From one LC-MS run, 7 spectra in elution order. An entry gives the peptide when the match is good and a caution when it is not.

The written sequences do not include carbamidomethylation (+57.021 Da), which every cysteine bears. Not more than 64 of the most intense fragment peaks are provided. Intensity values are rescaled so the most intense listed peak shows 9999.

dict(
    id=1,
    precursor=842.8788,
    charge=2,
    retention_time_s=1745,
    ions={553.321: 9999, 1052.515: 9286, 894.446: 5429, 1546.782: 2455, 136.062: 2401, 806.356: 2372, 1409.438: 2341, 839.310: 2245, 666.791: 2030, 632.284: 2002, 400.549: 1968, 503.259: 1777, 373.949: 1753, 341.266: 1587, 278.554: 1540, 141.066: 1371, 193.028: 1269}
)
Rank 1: M(+15.99)NFSHGTPEDHQLR
Estimated confidence: 60%
Marked peaks: 553.321 y_4, 894.446 y_7, 1052.515 y_9

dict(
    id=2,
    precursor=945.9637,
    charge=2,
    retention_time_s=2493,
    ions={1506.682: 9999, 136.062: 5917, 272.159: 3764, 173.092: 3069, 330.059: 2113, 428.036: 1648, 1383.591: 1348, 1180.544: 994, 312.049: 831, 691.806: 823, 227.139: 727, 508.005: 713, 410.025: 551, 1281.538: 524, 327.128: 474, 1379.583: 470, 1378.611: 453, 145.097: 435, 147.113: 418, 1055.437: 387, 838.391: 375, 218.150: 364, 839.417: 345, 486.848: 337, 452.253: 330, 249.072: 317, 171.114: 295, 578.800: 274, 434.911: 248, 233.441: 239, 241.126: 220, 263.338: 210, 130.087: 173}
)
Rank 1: TAVLPGGDIGGDRDDYAAK
Estimated confidence: 90%
Marked peaks: 147.113 y_1, 218.150 y_2, 452.253 y_4, 1180.544 y_11, 1506.682 y_15, 173.092 b_2, 272.159 b_3, 130.087 y_1-NH3, 145.097 a_2, 171.114 internal AV, 327.128 internal PGGD

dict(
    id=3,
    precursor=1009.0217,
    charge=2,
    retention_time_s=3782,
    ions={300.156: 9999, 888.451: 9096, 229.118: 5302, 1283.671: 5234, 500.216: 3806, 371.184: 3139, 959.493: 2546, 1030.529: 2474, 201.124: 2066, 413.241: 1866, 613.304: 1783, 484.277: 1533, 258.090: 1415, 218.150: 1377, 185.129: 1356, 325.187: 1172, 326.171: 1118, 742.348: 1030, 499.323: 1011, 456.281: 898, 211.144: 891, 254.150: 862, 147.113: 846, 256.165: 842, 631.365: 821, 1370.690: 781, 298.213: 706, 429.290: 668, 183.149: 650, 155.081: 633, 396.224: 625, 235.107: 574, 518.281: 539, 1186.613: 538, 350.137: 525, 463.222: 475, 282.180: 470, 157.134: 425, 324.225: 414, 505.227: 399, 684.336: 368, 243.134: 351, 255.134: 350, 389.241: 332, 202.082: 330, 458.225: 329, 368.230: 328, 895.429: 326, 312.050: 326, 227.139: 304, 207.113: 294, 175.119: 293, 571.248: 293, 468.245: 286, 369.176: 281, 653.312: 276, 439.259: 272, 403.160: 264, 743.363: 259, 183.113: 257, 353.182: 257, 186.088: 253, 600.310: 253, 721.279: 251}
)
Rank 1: DLALAYSPGVAAPCLEIEK
Estimated confidence: 99%
Marked peaks: 147.113 y_1, 389.241 y_3, 518.281 y_4, 631.365 y_5, 959.493 y_8, 1030.529 y_9, 1186.613 y_11, 1283.671 y_12, 1370.690 y_13, 229.118 b_2, 300.156 b_3, 413.241 b_4, 484.277 b_5, 888.451 b_9, 201.124 a_2, 456.281 a_5, 155.081 internal PG, 157.134 internal LA-CO, 185.129 internal LA, 207.113 internal AY-CO, 235.107 internal AY, 243.134 internal LE, 254.150 internal PGV, 256.165 internal ALA, 258.090 internal PC, 298.213 internal LAL, 325.187 internal PGVA, 396.224 internal PGVAA, 500.216 internal PCLE, 613.304 internal PCLEI, 742.348 internal PCLEIE

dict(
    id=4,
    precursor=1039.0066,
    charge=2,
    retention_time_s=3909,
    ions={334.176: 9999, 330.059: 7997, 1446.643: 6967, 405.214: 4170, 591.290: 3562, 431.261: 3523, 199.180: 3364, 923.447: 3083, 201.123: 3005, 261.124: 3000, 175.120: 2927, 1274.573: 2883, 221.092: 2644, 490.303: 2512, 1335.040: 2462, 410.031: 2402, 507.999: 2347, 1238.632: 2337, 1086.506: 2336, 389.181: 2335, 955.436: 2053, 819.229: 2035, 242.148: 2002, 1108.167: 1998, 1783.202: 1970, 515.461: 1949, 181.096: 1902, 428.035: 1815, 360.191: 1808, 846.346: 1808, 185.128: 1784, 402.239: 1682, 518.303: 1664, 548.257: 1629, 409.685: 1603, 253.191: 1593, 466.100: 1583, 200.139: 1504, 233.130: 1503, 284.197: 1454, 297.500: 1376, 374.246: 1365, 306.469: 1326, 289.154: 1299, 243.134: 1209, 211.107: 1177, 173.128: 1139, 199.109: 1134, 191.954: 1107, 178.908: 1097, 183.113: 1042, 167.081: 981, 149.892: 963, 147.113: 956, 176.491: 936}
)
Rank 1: YGIIALGDSTYANFCGGGLK
Estimated confidence: 98%
Marked peaks: 147.113 y_1, 374.246 y_4, 431.261 y_5, 591.290 y_6, 923.447 y_9, 1086.506 y_10, 1274.573 y_12, 1446.643 y_14, 221.092 b_2, 334.176 b_3, 518.303 b_5, 490.303 a_5, 242.148 internal ALG, 284.197 internal GII

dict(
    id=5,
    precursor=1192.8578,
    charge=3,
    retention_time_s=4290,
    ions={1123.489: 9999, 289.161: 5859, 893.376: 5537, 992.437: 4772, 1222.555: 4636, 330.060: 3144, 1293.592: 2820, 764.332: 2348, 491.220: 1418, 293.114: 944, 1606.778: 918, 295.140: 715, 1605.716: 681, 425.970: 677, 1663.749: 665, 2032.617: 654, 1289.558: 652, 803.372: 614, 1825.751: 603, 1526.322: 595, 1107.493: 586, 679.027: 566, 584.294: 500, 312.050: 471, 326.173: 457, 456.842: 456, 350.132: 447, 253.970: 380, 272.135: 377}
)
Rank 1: GVGGDEDANMETIIYEGYGPGGTAVMVECLSDNR
Estimated confidence: 90%
Marked peaks: 289.161 y_2, 491.220 y_4, 764.332 y_6, 893.376 y_7, 992.437 y_8, 1123.489 y_9, 1222.555 y_10, 1293.592 y_11, 1605.716 y_15, 803.372 y_15(2+), 272.135 y_2-NH3, 293.114 internal YE, 350.132 internal YEG

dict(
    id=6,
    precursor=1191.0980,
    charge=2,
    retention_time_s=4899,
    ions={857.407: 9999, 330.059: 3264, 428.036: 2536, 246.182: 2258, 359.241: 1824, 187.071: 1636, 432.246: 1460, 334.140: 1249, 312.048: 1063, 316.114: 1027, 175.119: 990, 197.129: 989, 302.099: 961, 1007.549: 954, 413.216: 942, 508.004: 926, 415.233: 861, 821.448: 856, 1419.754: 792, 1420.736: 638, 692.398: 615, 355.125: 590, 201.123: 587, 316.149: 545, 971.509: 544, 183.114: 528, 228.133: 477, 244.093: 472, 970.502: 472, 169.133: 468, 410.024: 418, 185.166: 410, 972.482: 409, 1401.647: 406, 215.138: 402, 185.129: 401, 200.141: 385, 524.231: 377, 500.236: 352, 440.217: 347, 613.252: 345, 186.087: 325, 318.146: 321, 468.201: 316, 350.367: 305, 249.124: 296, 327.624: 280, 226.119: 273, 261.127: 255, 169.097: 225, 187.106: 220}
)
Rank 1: LADGEEFTVGQNISVELFADVK
Estimated confidence: 90%
Marked peaks: 246.182 y_2, 432.246 y_4, 692.398 y_6, 821.448 y_7, 1007.549 y_9, 1419.754 y_13, 185.129 b_2

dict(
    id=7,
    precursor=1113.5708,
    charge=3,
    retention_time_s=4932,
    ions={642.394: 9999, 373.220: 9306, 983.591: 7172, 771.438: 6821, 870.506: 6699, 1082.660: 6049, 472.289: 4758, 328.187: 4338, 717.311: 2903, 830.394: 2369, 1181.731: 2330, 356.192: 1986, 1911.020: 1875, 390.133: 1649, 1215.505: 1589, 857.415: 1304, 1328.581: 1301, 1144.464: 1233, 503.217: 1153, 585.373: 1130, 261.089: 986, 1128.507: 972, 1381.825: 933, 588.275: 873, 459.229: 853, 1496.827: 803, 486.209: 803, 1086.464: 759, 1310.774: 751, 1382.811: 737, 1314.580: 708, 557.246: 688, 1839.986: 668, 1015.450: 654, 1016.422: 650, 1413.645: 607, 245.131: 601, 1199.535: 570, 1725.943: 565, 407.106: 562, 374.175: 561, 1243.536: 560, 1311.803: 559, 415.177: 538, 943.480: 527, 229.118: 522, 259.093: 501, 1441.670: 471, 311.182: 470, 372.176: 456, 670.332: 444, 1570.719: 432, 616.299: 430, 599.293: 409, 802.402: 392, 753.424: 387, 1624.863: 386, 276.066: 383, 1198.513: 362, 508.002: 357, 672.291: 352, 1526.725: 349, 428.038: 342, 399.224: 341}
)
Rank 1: DVLMEEIIANYHANTQDAEVVLVEGLVPTR
Estimated confidence: 99%
Marked peaks: 373.220 y_3, 472.289 y_4, 585.373 y_5, 642.394 y_6, 771.438 y_7, 870.506 y_8, 983.591 y_9, 1082.660 y_10, 1181.731 y_11, 1310.774 y_12, 1496.827 y_14, 1725.943 y_16, 1839.986 y_17, 1911.020 y_18, 328.187 b_3, 459.229 b_4, 588.275 b_5, 717.311 b_6, 830.394 b_7, 943.480 b_8, 356.192 y_3-NH3, 753.424 y_7-H2O, 802.402 a_7, 229.118 internal EV, 245.131 internal LM, 259.093 internal EE, 261.089 internal ME, 372.176 internal EEI, 374.175 internal LME, 390.133 internal MEE, 399.224 internal AEVV, 486.209 internal ANYH, 503.217 internal LMEE

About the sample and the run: Peptides were produced with trypsin as the protease.